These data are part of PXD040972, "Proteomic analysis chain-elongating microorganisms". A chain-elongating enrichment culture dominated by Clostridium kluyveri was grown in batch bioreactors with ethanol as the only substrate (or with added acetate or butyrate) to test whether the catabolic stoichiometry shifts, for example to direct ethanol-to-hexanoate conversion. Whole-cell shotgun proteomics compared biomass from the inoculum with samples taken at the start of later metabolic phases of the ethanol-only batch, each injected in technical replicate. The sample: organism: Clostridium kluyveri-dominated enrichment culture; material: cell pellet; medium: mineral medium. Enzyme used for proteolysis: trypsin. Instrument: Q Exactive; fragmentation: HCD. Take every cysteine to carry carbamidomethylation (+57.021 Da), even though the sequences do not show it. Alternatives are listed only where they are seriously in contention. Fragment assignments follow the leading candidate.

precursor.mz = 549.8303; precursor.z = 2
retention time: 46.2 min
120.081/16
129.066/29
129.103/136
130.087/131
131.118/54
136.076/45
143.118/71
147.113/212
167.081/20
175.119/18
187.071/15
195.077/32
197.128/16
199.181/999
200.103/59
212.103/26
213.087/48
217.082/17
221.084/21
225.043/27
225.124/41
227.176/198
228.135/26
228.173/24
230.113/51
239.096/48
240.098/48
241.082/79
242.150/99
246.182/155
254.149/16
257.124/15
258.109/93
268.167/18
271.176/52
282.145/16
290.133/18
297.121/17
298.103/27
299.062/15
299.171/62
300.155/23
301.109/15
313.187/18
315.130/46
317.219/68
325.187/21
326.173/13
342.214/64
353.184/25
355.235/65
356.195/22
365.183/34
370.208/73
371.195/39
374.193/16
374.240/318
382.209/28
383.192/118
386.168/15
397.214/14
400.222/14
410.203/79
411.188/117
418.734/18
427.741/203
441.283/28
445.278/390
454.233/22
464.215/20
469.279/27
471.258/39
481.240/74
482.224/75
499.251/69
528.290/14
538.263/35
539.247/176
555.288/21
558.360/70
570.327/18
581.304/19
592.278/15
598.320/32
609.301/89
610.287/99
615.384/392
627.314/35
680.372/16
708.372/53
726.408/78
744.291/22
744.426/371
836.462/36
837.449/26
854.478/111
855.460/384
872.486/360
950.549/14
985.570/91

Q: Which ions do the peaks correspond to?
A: y1 = 147.11; y2 = 246.18; y3 = 317.22; y4 = 374.24; y5 = 445.28; y6 = 558.36; y7 = 615.38; y8 = 744.43; y9 = 872.49; y10 = 985.57; b2 = 227.18; b3 = 355.24; y1-H2O = 129.10; y1-NH3 = 130.09; y2-H2O = 228.17; y9-H2O = 854.48; y9-NH3 = 855.46; y9-H2O^2 = 427.74; a2 = 199.18; AG internal = 129.07; EG internal = 187.07; AGA internal = 200.10; GAV internal = 228.14; QE-CO internal = 230.11; QE-H2O internal = 240.10; IQ internal = 242.15; QE internal = 258.11; EGL-H2O internal = 282.15; QEG-H2O internal = 297.12; GLAG internal = 299.17; EGL internal = 300.16; LAGA internal = 313.19; QEG internal = 315.13; IQE-H2O internal = 353.18; IQE internal = 371.20

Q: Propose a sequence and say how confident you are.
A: IIQEGLAGAVK
Confidence: 0.99